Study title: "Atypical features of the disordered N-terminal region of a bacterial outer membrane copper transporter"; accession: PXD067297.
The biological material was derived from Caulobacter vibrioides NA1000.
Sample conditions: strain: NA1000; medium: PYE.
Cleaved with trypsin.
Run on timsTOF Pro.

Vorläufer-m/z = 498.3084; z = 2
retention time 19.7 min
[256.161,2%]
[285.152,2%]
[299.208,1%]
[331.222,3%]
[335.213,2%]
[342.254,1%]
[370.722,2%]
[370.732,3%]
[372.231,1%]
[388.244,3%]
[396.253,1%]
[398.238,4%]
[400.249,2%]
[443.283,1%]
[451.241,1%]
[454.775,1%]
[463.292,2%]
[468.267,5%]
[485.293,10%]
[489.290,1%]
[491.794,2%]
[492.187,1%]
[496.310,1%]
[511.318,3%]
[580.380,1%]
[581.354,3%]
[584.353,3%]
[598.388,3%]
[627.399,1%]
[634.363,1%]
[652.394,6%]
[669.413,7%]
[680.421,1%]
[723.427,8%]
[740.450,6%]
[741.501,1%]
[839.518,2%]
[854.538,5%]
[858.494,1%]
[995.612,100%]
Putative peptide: AAIAALPGRR - 0.99
Elemental formula: C43H78N16O11; Theoretical neutral mass: 994.6036 Da; Precursor mass error: -1.4 ppm; Intensity explained: 82%; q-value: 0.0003; Species: Caulobacter vibrioides; Order not shown by the fragments: A1-I3
Fragment matches: 331.222 y2; 388.244 y3; 485.293 y4; 598.388 y5; 669.413 y6; 335.213 y6^2; 740.450 y7; 370.732 y7^2; 256.161 b3; 398.238 b5; 511.318 b6; 468.267 y4-17; 581.354 y5-17; 652.394 y6-17; 723.427 y7-17; 995.612 prec